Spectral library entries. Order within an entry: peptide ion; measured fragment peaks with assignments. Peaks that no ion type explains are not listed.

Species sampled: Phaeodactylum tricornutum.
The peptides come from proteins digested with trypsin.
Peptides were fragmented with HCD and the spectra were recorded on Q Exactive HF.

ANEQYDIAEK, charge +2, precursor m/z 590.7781
101.071,18 <imm. Q> | 102.055,29 <imm. E> | 129.102,100 <y1-H2O> | 130.086,56 <y1-NH3> | 136.076,50 <imm. Y>
147.113,64 <y1> | 158.092,18 <a2> | 169.061,22 <b2-NH3> | 186.087,37 <b2> | 258.145,23 <y2-H2O>
276.156,18 <y2> | 298.105,8 <b3-NH3> | 315.128,13 <b3> | 347.194,29 <y3> | 392.181,8 <internal YDI>
460.278,19 <y4> | 546.256,6 <y9-H2O++> | 575.307,8 <y5> | 738.368,21 <y6>
Certainty: 99%

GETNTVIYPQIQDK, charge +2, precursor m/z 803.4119
129.103,38 <y1-H2O> | 136.076,34 <imm. Y> | 147.113,27 <y1> | 159.076,12 <a2> | 187.071,40 <b2>
270.111,11 <b3-H2O> | 339.203,33 <internal PQI> | 373.171,8 <y3-NH3> | 390.196,15 <y3> | 467.259,11 <internal PQIQ>
503.286,25 <y4> | 728.392,100 <y6> | 891.452,40 <y7> | 1004.532,30 <y8> | 1103.596,8 <y9>
Certainty: 99%

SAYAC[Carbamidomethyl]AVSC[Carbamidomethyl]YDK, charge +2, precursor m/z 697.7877
129.102,65 <y1-H2O> | 130.086,21 <y1-NH3> | 131.081,13 <a2> | 133.043,13 <imm. C(cam)> | 136.075,100 <imm. Y>
147.112,28 <y1> | 159.077,5 <b2> | 262.140,5 <y2> | 322.141,14 <b3> | 425.202,6 <y3>
585.230,5 <y4> | 672.265,23 <y5> | 771.328,12 <y6> | 842.371,14 <y7> | 1002.392,14 <y8>
1073.460,8 <y9>
Certainty: 99%

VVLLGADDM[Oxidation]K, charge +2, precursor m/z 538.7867
129.102,46 <y1-H2O> | 130.086,23 <y1-NH3> | 147.112,28 <y1> | 171.149,100 <a2> | 199.144,94 <b2>
230.149,15 <y2-CH4SO> | 294.148,27 <y2> | 312.228,14 <b3> | 345.177,9 <y3-CH4SO> | 409.175,9 <y3>
588.260,45 <y6-CH4SO> | 652.260,28 <y6> | 701.344,21 <y7-CH4SO> | 765.348,16 <y7> | 814.426,25 <y8-CH4SO>
878.422,11 <y8>
Certainty: 99%